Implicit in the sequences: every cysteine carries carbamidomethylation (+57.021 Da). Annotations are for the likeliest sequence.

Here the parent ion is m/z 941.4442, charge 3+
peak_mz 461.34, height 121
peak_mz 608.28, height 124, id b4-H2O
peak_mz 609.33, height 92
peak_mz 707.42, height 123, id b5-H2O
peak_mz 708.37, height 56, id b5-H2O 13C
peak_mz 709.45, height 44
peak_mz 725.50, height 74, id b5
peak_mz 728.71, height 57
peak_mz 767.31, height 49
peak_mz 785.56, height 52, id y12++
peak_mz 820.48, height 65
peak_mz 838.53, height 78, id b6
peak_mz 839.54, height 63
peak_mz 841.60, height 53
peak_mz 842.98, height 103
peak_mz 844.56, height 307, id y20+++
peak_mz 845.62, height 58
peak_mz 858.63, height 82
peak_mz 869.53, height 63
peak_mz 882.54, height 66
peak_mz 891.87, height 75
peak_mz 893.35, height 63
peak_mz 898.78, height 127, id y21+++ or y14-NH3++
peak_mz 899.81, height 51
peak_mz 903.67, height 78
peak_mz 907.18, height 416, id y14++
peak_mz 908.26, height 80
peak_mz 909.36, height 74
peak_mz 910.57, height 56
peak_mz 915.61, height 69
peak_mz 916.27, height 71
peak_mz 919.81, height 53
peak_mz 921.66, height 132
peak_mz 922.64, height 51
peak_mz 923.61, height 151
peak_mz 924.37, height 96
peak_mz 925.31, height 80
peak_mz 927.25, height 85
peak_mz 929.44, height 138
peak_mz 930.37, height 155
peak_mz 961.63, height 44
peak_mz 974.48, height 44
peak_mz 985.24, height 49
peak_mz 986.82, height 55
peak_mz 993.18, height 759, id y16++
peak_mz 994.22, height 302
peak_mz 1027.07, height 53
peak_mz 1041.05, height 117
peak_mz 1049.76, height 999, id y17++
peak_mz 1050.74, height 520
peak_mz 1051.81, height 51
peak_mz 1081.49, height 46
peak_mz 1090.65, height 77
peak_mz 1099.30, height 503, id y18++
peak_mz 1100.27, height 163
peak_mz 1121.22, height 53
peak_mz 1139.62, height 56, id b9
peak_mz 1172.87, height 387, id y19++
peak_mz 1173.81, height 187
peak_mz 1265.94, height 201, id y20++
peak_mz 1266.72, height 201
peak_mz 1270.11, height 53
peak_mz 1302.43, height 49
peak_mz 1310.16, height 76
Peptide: EYWFVLTAENLSWYKDDEEKEK
Reliability: 90%
Modifications: none | Formula: C131H184N28O42 | Calculated mass: 2821.3123 Da | Mass error: -0.5 ppm | Matched intensity: 48% | Backbone bonds with an ion: 8 of 21 | Source protein: Dynamin-1 (Dnm1, P39053) | Location: 540-561 | Order not shown by the fragments: E1-Y2, T7-A8, L11-K22

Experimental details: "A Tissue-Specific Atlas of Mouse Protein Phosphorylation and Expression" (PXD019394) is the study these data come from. The sample derives from Mus musculus. Sample details: run type: fraction series; material: brain; extract: whole proteome, in-gel tryptic digest; fraction: 5. Peptides were generated by digestion with trypsin. Fragmentation was carried out by CID, with LTQ Orbitrap as the instrument. Expect fragment mass errors of up to 0.5 m/z.